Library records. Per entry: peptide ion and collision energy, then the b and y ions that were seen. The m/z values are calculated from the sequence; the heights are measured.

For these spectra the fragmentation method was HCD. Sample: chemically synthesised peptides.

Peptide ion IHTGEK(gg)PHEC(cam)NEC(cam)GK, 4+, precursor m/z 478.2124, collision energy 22
147.113	20	y1
182.586	10	y3(2+)
204.134	90	y2
247.107	20	y4(2+)
251.150	270	b2
269.635	50	b5(2+)
338.842	30	b8(3+)
352.198	50	b3
364.165	490	y3
377.483	20	y9(3+)
381.856	20	b9(3+)
384.144	20	y6(2+)
390.704	270	b6(2+)
409.219	20	b4
435.200	60	b10(3+)
448.665	50	y7(2+)
458.196	240	y10(3+)
473.214	100	b11(3+)
493.208	290	y4
507.759	50	b8(2+)
516.228	180	b12(3+)
517.195	50	y8(2+)
520.217	40	y12(3+)
538.262	120	b5
553.900	509	y13(3+)
565.721	999	y9(2+)
569.572	20	b13(3+)
572.281	20	b9(2+)
588.579	30	b14(3+)
599.586	819	y14(3+)
607.250	80	y5
652.296	110	b10(2+)
686.790	50	y10(2+)
709.318	140	b11(2+)
767.281	30	y6
773.839	90	b12(2+)
896.324	30	y7

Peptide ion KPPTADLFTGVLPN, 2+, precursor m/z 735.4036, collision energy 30
133.061	30	y1
230.114	999	y2
343.198	100	y3
610.320	10	b6
723.404	10	b7
870.472	20	b8
971.520	20	b9
1028.541	80	b10
1127.609	200	b11
1240.694	420	b12

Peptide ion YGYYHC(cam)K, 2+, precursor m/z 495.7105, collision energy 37
147.113	170	y1
221.092	330	b2
304.136	30	y4(2+)
307.143	999	y2
384.155	40	b3
385.668	110	y5(2+)
414.179	60	y6(2+)
444.202	879	y3
607.266	519	y4
770.329	160	y5
827.350	719	y6

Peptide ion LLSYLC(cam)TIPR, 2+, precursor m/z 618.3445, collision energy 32
175.119	20	y1
227.175	220	b2
272.172	150	y2
314.207	70	b3
380.213	20	y6(2+)
385.256	40	y3
477.271	20	b4
486.303	90	y4
646.334	370	y5
759.418	310	y6
922.482	210	y7
1009.514	999	y8
1122.598	80	y9

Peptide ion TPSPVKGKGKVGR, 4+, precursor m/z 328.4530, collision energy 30
175.119	90	y1
199.108	50	b2
230.156	10	y4(2+)
232.140	210	y2
258.666	40	y5(2+)
286.140	30	b3
310.207	20	y9(3+)
322.714	60	y6(2+)
331.209	300	y3
342.557	709	y10(3+)
351.224	330	y7(2+)
371.568	310	y11(3+)
383.193	10	b4
403.919	120	y12(3+)
415.272	999	y8(2+)
459.304	80	y4
464.806	450	y9(2+)
513.333	949	y10(2+)
516.325	500	y5
556.849	579	y11(2+)
644.420	110	y6
701.442	629	y7
829.537	270	y8
928.605	60	y9

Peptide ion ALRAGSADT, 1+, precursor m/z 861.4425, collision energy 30
185.128	30	b2
341.230	170	b3
412.267	30	b4
521.220	30	y6
556.320	40	b6
627.357	40	b7
677.321	50	y7
742.384	999	b8

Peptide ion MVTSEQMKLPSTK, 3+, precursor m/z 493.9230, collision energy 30
147.113	70	y1
231.116	120	b2
248.160	50	y2
335.193	30	y3
432.245	260	y4
466.765	30	y8(2+)
531.287	80	y9(2+)
545.329	100	y5
574.803	220	y10(2+)
625.326	999	y11(2+)
673.424	90	y6
674.861	280	y12(2+)
804.465	100	y7
932.523	60	y8
1061.566	40	y9
1148.598	30	y10

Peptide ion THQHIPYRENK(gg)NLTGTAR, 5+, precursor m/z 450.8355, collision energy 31
174.106	10	y3(2+)
175.119	120	y1
239.114	220	b2
246.156	110	y2
252.619	170	b4(2+)
309.161	110	b5(2+)
347.204	130	y3
367.172	230	b3
388.197	10	b9(3+)
404.225	999	y4
426.211	10	b10(3+)
504.231	819	b4
505.273	519	y5
506.924	30	b11(3+)
517.270	10	b8(2+)
544.794	10	y9(2+)
544.938	10	b12(3+)
545.285	100	y13(3+)
616.315	20	b14(3+)
617.315	80	b5
618.357	100	y6
638.813	20	b10(2+)
687.366	20	y11(2+)
732.400	50	y7
759.882	60	b11(2+)
768.898	50	y12(2+)

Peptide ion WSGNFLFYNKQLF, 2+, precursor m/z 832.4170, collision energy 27
166.086	782	y1
274.119	478	b2
279.170	608	y2
445.183	304	b4
535.324	348	y4
592.251	521	b5
629.306	304	b10(2+)
649.367	652	y5
693.336	391	b11(2+)
705.336	434	b6
749.878	869	b12(2+)
812.430	521	y6
959.499	999	y7
1072.583	565	y8
1385.664	391	b11
1390.715	565	y11

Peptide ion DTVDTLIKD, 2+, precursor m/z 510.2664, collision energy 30
134.045	60	y1
217.082	819	b2
262.140	999	y2
316.150	140	b3
375.224	310	y3
402.229	40	y7(2+)
431.177	50	b4
452.753	20	y8(2+)
488.308	110	y4
532.225	90	b5
589.356	360	y5
645.309	70	b6
704.383	889	y6
803.451	699	y7

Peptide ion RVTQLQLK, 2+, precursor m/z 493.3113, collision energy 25
147.113	559	y1
243.145	20	b4(2+)
256.177	30	b2
260.197	559	y2
299.687	220	b5(2+)
357.224	30	b3
363.716	260	b6(2+)
388.255	80	y3
420.259	90	b7(2+)
485.283	579	b4
501.340	50	y4
598.367	420	b5
629.398	20	y5
726.426	999	b6
730.446	30	y6
829.514	40	y7
839.510	609	b7

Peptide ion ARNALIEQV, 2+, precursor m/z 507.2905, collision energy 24
118.086	90	y1
246.145	250	y2
263.658	20	b5(2+)
320.200	50	b6(2+)
375.187	130	y3
384.722	240	b7(2+)
413.226	40	b4
448.751	190	b8(2+)
488.271	40	y4
526.310	390	b5
639.394	999	b6
768.436	709	b7
896.495	240	b8

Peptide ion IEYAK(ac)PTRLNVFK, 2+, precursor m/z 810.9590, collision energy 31
147.113	270	y1
243.134	410	b2
294.181	280	y2
406.197	150	b3
608.364	70	y10(2+)
614.838	60	b10(2+)
689.896	390	y11(2+)
754.417	240	y12(2+)
974.578	999	y8
1144.684	220	y9
1215.721	210	y10
1228.668	50	b10
1327.737	180	b11
1378.784	160	y11
1474.805	80	b12

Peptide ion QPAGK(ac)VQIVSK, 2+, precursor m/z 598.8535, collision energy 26
147.113	140	y1
234.145	599	y2
297.156	20	b3
333.213	370	y3
354.177	490	b4
422.269	80	y7(2+)
446.297	190	y4
450.779	120	y8(2+)
486.298	270	y9(2+)
534.824	150	y10(2+)
574.356	589	y5
673.424	999	y6
843.530	70	y7
900.551	200	y8
971.588	340	y9
1050.594	20	b10